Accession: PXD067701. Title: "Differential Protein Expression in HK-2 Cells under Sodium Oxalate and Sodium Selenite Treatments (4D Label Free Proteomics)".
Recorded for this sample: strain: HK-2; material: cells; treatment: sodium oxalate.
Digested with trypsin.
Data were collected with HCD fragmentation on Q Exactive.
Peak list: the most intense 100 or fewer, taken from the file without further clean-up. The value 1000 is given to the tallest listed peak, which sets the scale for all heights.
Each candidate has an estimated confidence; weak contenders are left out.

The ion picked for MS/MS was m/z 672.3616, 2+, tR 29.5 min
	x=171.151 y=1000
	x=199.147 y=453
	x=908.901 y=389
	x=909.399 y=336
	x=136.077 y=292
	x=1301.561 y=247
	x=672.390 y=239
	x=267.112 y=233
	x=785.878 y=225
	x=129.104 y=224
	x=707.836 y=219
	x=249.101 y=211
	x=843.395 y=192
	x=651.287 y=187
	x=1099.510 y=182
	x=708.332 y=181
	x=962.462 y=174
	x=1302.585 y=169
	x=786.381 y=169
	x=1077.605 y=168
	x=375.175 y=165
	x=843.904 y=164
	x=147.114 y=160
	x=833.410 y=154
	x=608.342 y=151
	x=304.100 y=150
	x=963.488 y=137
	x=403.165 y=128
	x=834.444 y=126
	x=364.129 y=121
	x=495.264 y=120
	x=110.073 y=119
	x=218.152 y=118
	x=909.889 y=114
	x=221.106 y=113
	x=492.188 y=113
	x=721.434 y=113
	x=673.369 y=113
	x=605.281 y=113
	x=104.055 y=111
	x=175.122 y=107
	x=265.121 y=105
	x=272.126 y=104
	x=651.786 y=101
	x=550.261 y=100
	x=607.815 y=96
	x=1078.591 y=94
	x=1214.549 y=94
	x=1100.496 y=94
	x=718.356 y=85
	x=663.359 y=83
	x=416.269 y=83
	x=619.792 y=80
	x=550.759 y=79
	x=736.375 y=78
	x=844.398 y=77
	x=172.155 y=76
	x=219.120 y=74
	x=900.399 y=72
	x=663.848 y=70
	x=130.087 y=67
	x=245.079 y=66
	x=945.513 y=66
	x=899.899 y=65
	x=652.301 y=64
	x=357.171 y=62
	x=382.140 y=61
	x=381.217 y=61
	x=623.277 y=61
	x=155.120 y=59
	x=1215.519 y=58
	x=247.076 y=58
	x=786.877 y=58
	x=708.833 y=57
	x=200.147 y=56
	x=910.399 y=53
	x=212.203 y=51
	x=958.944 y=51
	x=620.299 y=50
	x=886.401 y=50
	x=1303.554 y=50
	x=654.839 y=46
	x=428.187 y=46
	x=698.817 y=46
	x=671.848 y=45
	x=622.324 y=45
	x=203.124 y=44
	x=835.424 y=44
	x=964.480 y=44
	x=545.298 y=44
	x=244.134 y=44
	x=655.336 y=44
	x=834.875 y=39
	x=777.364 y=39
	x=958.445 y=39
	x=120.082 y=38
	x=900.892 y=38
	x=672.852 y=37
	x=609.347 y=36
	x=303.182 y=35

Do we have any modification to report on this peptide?
Negative.

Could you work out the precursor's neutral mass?
It comes to 1342.709 Da, via (m/z − 1.00728) × 2.

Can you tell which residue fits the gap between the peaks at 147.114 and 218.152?
The gap amounts to 71.038; the matching residue is alanine (A) at residue mass 71.037.

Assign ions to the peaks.
y1 +K 147.11, y2 +A 218.15, y3 +Y 381.22, y4 +N 495.26, y5 +L 608.34, y6 +L 721.43, y9 +DQL 1077.61, b2 +EH 267.11, b3 +D 382.14, b5 +QL 623.28, b6 +L 736.38, b8 +LN 963.49, y1-H2O 129.10, y1-NH3 130.09, b2-H2O 249.10, b3-H2O 364.13, b4-H2O 492.19, b5-H2O 605.28, b6-H2O 718.36, prec-H2O++ 663.36, prec-NH3++ 663.85, imm. H 110.07, imm. Y 136.08, y5 M+1 609.35

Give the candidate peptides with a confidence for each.
EHDQLLLNYAK
P(correct): 99%
Competing matches: none

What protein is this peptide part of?
Lamin-B1 (LMNB1, P20700), residues 113 to 123.

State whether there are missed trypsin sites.
Count: 0.